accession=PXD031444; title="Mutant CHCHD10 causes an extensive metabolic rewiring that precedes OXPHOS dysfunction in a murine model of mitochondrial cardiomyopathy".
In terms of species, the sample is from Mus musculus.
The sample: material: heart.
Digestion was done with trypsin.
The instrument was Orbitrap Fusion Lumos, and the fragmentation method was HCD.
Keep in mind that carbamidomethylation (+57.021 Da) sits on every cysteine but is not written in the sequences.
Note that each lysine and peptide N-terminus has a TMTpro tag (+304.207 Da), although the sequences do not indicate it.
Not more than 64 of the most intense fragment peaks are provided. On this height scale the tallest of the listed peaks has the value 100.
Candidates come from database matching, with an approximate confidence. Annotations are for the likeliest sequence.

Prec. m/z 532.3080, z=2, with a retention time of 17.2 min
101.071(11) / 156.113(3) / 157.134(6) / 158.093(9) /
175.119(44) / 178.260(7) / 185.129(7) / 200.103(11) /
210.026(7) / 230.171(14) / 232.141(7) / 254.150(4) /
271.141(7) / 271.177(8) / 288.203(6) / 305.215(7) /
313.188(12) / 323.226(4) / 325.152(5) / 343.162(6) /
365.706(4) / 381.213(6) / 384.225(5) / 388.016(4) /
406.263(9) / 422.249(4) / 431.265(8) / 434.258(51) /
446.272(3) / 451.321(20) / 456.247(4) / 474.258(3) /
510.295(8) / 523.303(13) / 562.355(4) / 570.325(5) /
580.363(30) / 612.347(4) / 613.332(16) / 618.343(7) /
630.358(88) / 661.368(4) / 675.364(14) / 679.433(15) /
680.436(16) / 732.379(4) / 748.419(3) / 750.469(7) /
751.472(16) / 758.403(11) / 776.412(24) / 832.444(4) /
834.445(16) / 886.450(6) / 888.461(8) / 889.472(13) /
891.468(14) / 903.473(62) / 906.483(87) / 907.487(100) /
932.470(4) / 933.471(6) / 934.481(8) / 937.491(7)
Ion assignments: y6 at 630.358, b1 at 434.258, y1 at 175.119, b5 at 776.412, y6-17 at 613.332, b4 at 675.364, p-18^2+ at 523.303, b5-18 at 758.403, y1-17 at 158.093, a1 at 406.263, y2-17 at 271.177, intact tag at 305.215, b3 at 618.343, y2 at 288.203, internal PSGT at 343.162, y6-18 at 612.347, internal PSGTL at 456.247, a5 at 748.419, y4 at 446.272
Best hit: EPSGTLR
Estimated probability: 98%
Modifications: only the fixed ones | Formula: C39[13C]7H79N11[15N]2O15 | Monoisotopic mass: 1062.5994 Da | Precursor error: +1.9 ppm | Explained intensity: 35% | Bonds covered: 5 of 6 | Protein: Small ribosomal subunit protein mS22 (Mrps22, Q9CXW2) | Location: 175-181 | Taxon: Mus musculus | Stretches of unproven order: P2-S3